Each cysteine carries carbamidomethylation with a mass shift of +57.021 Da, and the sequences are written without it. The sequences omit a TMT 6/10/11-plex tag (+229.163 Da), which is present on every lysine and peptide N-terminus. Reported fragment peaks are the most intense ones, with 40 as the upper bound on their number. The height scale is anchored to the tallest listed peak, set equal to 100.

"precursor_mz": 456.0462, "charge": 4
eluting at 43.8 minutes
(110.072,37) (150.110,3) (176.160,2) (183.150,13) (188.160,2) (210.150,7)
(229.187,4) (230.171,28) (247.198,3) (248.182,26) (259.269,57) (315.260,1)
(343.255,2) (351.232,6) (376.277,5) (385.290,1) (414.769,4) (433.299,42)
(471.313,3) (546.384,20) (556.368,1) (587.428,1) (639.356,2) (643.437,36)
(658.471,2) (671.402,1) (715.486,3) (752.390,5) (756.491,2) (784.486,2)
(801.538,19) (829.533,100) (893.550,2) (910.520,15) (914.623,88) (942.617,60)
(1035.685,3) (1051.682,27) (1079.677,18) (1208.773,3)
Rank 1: KAGNIHVPIGK - almost certain
Modifications: only the fixed ones; Mass error: -2.6 ppm; Explained intensity: 74%; Bond coverage: 10 of 10; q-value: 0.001; Protein: Large ribosomal subunit protein uL1 (rplA, Q06797); Protein positions: 167-177; Protein's organism: Bacillus subtilis; Peptide ends: one end was not made by the enzyme; Residues whose order the peaks leave open: none
Peak identities:
imm. H 110.072
tag ion 230.171
y1 376.277
y2 433.299
y3 546.384
b1 587.428
y4 643.437
b2 658.471
b3 715.486
a4 801.538
b4 829.533
a5 914.623
b5 942.617
a6 1051.682
b6 1079.677

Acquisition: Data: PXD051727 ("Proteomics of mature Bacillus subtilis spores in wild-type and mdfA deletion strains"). Organism of origin: Bacillus subtilis PY79. Conditions of this sample: strain: PY79; material: mature spores; extract: high pH reversed-phase peptide fraction; fraction: 8. Protease used: trypsin. Spectrometer: Orbitrap Fusion.